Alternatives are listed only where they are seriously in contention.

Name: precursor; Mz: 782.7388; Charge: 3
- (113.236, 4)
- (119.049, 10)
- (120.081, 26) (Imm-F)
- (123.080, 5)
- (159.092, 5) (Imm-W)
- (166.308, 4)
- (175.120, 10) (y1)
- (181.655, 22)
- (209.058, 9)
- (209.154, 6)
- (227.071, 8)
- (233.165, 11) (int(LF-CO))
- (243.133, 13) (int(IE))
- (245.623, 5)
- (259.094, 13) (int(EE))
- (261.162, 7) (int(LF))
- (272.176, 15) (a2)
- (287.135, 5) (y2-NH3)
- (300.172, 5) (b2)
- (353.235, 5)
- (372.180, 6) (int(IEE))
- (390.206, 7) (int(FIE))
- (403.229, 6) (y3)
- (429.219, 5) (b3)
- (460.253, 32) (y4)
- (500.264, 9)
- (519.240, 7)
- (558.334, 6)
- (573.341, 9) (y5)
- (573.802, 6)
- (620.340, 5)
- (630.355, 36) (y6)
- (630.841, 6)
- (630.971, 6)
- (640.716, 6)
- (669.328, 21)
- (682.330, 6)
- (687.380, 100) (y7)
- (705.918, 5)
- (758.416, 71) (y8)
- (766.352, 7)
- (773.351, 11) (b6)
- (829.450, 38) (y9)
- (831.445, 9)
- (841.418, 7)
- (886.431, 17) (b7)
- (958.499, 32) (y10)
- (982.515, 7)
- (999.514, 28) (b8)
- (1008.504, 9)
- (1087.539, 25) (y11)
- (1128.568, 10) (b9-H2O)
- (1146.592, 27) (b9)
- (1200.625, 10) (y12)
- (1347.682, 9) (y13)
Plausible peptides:
#1 WIETQDLLFIEEAAGGLGVER, 99%
Mods: none
Chemical formula: C106H164N26O34
Monoisotopic mass: 2345.1903 Da
Share of listed intensity explained: 75%
Bonds covered: 16 of 20
Protein match: Probable fatty acid synthase Fas (Fatty acid synthetase) (fas, P95029)
Location: 1663-1683
Species: Mycobacterium tuberculosis
Observed mass: 2345.195 Da

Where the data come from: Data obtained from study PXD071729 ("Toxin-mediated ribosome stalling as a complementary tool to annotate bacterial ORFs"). Sampled organism(s): Mycobacterium tuberculosis H37Rv. Enzyme used for proteolysis: trypsin. Instrument for these spectra: Orbitrap Eclipse.